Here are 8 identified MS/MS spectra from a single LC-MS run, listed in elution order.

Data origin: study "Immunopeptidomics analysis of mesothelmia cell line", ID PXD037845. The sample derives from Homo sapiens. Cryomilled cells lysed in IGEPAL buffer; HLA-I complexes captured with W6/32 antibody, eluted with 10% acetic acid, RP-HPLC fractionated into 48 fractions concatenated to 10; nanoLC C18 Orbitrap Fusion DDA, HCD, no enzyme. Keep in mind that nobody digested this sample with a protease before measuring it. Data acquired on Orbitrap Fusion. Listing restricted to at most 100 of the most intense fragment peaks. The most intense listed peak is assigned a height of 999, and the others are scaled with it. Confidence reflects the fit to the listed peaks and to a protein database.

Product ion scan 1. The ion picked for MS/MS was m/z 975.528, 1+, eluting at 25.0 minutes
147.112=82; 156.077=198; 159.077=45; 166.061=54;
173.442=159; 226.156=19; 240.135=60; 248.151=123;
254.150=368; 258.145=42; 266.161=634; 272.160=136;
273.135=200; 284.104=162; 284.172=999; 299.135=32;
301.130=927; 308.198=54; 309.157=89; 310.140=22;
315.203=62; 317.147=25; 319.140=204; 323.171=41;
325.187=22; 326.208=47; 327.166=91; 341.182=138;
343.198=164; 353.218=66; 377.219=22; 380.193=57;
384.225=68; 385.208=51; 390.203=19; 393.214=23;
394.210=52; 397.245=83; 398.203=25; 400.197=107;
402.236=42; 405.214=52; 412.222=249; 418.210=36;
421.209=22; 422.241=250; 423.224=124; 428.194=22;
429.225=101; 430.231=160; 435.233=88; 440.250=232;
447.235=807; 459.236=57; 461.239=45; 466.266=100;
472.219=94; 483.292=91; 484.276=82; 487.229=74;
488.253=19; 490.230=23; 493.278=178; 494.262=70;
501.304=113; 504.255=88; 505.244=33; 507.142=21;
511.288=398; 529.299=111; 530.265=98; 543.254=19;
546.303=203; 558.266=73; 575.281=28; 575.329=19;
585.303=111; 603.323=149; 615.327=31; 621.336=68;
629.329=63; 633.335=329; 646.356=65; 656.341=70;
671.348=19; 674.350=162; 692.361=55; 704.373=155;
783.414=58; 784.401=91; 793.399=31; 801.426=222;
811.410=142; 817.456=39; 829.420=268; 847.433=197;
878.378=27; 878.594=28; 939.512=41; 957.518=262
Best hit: GTLASVYHK
Estimated confidence: high, 99%
Peak labels:
* 147.112 = y1
* 159.077 = b2
* 240.135 = ASV-18 internal
* 258.145 = ASV internal
* 266.161 = y2-18
* 272.160 = b3
* 284.172 = y2
* 315.203 = a4
* 325.187 = b4-18
* 343.198 = b4
* 400.197 = VYH internal
* 402.236 = a5
* 412.222 = b5-18
* 421.209 = ASVY internal
* 429.225 = y3-18
* 430.231 = b5
* 447.235 = y3
* 487.229 = SVYH internal
* 501.304 = a6
* 511.288 = b6-18
* 529.299 = b6
* 546.303 = y4
* 615.327 = y5-18
* 633.335 = y5
* 674.350 = b7-18
* 692.361 = b7
* 704.373 = y6
* 801.426 = a8
* 811.410 = b8-18
* 817.456 = y7
* 829.420 = b8
* 957.518 = parent-18

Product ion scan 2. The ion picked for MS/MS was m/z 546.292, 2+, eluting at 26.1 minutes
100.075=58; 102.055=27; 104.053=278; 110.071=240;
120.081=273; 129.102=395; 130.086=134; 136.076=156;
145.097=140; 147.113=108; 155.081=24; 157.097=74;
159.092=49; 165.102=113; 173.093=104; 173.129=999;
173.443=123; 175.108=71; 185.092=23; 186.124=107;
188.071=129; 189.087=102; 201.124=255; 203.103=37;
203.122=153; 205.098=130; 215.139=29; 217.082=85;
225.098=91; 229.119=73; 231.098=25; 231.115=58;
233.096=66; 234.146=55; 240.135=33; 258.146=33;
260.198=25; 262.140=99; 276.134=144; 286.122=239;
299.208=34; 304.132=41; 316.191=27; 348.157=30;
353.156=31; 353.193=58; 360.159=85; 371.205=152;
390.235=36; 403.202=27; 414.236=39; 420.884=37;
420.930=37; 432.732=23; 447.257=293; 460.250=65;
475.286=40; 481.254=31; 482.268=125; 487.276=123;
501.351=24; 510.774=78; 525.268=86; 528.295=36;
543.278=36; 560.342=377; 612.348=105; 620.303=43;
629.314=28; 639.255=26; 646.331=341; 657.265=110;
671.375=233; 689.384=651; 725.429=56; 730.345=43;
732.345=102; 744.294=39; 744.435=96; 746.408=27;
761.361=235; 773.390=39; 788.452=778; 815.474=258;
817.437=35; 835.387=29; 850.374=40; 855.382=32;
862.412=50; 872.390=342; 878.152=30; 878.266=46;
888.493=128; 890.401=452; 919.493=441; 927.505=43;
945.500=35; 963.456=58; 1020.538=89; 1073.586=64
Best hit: ATMVELGKDK
Estimated confidence: high, 99%
Peak labels:
* 102.055 = immonium E
* 104.053 = immonium M
* 129.102 = y1-18
* 130.086 = y1-17
* 145.097 = a2
* 147.113 = y1
* 155.081 = b2-18
* 173.093 = b2
* 262.140 = y2
* 276.134 = a3
* 286.122 = b3-18
* 299.208 = LGK internal
* 304.132 = b3
* 360.159 = MVE internal
* 390.235 = y3
* 403.202 = b4
* 414.236 = LGKD internal
* 447.257 = y4
* 460.250 = y8^2
* 510.774 = y9^2
* 560.342 = y5
* 671.375 = y6-18
* 689.384 = y6
* 788.452 = y7
* 919.493 = y8
* 1020.538 = y9
Apparently also in the isolation window: SLEDFQHSK, 2+, precursor 545.76. Ions: b2 201.124, y2 234.146, y3 371.205, y5 646.331, y6 761.361, y7 890.401

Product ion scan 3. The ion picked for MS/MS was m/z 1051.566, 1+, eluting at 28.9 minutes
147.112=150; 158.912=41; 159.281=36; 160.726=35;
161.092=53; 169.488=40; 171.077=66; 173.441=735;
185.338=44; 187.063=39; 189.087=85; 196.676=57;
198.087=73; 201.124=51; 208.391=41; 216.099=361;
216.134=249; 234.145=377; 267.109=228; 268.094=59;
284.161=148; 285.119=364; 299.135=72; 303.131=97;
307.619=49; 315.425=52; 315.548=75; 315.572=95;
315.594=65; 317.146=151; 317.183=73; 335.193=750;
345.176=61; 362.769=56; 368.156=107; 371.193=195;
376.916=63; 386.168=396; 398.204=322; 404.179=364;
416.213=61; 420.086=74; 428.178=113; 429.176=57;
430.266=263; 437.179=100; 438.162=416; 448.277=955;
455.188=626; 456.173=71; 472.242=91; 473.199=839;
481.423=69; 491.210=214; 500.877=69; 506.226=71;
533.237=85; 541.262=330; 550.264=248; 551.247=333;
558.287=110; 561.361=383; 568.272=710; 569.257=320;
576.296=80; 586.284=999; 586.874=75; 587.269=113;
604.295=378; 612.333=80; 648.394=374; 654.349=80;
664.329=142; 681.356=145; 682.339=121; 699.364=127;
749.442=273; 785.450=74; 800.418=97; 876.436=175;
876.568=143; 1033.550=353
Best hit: STNTSLLTSK
Estimated confidence: high, 99%
Peak labels:
* 147.112 = y1
* 161.092 = a2
* 189.087 = b2
* 198.087 = TN-18 internal
* 201.124 = SL internal
* 216.099 = TN internal
* 216.134 = y2-18
* 234.145 = y2
* 299.135 = TNT-18 internal
* 303.131 = b3
* 317.146 = TNT internal
* 317.183 = y3-18
* 335.193 = y3
* 404.179 = b4
* 416.213 = NTSL internal
* 430.266 = y4-18
* 448.277 = y4
* 473.199 = b5-18
* 491.210 = b5
* 561.361 = y5
* 576.296 = a6
* 586.284 = b6-18
* 587.269 = b6-17
* 604.295 = b6
* 648.394 = y6
* 699.364 = b7-18
* 749.442 = y7
* 800.418 = b8-18
* 1033.550 = parent-18

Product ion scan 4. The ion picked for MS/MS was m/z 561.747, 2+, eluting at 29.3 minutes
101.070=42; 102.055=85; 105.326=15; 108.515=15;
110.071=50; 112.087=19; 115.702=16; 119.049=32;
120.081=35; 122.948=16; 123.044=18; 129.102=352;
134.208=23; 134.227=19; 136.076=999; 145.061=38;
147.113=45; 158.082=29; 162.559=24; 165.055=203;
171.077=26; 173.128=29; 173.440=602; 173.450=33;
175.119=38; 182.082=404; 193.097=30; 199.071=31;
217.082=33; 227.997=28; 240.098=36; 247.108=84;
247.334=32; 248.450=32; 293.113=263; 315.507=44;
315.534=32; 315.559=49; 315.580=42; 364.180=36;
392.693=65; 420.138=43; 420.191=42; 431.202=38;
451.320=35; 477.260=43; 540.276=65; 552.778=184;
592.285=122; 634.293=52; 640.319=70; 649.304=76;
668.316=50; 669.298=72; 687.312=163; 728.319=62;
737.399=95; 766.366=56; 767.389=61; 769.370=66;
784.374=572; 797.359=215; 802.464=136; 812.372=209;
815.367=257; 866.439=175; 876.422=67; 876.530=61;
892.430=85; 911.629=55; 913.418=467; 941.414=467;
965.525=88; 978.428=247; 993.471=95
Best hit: GSYQRGYEY
Estimated confidence: high, 99%
Peak labels:
* 101.070 = immonium Q
* 102.055 = immonium E
* 112.087 = immonium R-17
* 136.076 = immonium Y
* 145.061 = b2
* 182.082 = y1
* 293.113 = y2-18
* 592.285 = b5
* 649.304 = b6
* 669.298 = y5-18
* 687.312 = y5
* 784.374 = a7
* 797.359 = y6-18
* 812.372 = b7
* 815.367 = y6
* 913.418 = a8
* 941.414 = b8
* 978.428 = y7

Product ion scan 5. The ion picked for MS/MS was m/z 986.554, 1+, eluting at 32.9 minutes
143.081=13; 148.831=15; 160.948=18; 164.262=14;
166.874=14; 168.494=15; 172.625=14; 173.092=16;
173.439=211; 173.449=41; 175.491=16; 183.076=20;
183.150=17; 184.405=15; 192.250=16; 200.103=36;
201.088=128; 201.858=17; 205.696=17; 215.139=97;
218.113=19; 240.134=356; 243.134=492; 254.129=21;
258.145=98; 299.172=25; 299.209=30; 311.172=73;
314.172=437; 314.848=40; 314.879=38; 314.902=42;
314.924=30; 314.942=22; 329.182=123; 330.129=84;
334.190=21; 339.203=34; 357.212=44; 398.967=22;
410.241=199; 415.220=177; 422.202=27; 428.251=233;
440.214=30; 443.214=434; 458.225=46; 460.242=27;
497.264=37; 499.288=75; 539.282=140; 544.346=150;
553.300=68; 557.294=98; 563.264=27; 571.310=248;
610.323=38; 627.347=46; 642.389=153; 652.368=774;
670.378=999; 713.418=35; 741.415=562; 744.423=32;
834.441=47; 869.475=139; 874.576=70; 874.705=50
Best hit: IEAEKVAQV
Estimated confidence: high, 99%
Peak labels:
* 173.092 = EA-28 internal
* 183.076 = EA-18 internal
* 200.103 = AQ internal
* 201.088 = EA internal
* 215.139 = a2
* 240.134 = EK-18 internal
* 243.134 = b2
* 258.145 = EK internal
* 299.172 = y3-18
* 299.209 = KVA internal
* 311.172 = AEK-18 internal
* 314.172 = b3
* 329.182 = AEK internal
* 330.129 = EAE internal
* 339.203 = EKV-18 internal
* 357.212 = EKV internal
* 415.220 = a4
* 428.251 = AEKV internal
* 443.214 = b4
* 458.225 = EAEK internal
* 544.346 = y5
* 553.300 = b5-18
* 571.310 = b5
* 652.368 = b6-18
* 670.378 = b6
* 713.418 = a7
* 741.415 = b7
* 744.423 = y7
* 869.475 = b8

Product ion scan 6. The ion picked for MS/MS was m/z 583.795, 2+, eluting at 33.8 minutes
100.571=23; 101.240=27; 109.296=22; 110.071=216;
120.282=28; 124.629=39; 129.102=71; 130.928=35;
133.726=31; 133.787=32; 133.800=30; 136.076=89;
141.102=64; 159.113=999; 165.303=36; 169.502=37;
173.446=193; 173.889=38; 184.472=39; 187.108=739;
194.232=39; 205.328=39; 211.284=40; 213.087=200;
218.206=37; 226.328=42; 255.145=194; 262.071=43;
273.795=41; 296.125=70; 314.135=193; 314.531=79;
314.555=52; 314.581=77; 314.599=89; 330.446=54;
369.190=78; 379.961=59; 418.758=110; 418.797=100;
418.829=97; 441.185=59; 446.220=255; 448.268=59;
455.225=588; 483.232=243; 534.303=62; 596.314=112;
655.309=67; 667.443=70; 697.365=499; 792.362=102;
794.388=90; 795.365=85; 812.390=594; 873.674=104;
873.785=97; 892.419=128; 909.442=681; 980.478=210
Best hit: SVAPDTINNHV
Estimated confidence: high, 99%
Peak labels:
* 110.071 = immonium H
* 159.113 = a2
* 187.108 = b2
* 213.087 = PD internal
* 255.145 = y2
* 296.125 = PDT-18 internal
* 314.135 = PDT internal
* 369.190 = y3
* 446.220 = y8-18^2
* 455.225 = y8^2
* 483.232 = y4
* 596.314 = y5
* 655.309 = PDTINN internal
* 697.365 = y6
* 795.365 = y7-17
* 812.390 = y7
* 892.419 = y8-17
* 909.442 = y8
* 980.478 = y9

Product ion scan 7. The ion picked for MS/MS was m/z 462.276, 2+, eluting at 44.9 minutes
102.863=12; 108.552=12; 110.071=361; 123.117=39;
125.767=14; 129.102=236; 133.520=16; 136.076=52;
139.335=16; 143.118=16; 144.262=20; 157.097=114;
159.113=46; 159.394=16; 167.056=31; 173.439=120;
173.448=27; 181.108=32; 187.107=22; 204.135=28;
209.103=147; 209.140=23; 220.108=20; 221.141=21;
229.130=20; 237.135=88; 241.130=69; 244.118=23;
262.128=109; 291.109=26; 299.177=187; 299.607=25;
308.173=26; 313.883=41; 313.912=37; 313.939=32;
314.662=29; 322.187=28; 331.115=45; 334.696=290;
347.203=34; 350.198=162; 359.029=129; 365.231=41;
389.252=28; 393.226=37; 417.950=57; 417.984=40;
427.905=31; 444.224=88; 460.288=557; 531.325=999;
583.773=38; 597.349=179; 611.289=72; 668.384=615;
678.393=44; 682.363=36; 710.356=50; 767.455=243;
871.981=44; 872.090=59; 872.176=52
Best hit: GVVHAITRA
Estimated confidence: high, 99%
Peak labels:
* 110.071 = immonium H
* 129.102 = a2
* 157.097 = b2
* 181.108 = HA-28 internal
* 209.103 = HA internal
* 209.140 = VH-28 internal
* 229.130 = y2-17
* 237.135 = VH internal
* 308.173 = VHA internal
* 322.187 = HAI internal
* 334.696 = y6^2
* 347.203 = y3
* 365.231 = a4
* 393.226 = b4
* 460.288 = y4
* 531.325 = y5
* 668.384 = y6
* 678.393 = b7
* 767.455 = y7

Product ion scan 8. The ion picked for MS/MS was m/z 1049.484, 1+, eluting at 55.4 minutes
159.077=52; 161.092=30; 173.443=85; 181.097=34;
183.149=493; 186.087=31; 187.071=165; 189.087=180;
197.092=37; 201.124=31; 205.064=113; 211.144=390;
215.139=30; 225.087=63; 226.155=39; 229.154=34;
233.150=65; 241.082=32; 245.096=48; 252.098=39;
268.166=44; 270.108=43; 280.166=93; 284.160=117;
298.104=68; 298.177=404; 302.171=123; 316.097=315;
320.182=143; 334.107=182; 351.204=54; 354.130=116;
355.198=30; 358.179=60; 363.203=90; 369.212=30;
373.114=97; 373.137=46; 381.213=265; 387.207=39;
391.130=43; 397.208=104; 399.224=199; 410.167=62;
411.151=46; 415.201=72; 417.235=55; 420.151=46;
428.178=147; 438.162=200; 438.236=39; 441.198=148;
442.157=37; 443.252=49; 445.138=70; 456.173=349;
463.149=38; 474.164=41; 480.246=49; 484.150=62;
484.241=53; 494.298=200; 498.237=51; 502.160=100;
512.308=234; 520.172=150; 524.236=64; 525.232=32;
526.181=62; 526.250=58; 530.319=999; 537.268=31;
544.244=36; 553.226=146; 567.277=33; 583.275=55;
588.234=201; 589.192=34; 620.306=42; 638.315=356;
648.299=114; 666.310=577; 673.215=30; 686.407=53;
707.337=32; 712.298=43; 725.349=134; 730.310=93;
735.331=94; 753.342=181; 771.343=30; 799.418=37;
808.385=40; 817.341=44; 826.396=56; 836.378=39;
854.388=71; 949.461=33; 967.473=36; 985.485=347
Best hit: GEEGM(+15.99)PLSTI
Estimated confidence: high, 99%
Peak labels:
* 159.077 = a2
* 187.071 = b2
* 215.139 = y2-18
* 233.150 = y2
* 302.171 = y3-18
* 320.182 = y3
* 373.137 = b4
* 456.173 = b5-64
* 502.160 = b5-18
* 512.308 = y5-18
* 520.172 = b5
* 530.319 = y5
* 553.226 = b6-64
* 666.310 = b7-64
* 712.298 = b7-18
* 730.310 = b7
* 753.342 = b8-64
* 799.418 = y8-64
* 817.341 = b8
* 854.388 = b9-64
* 985.485 = parent-64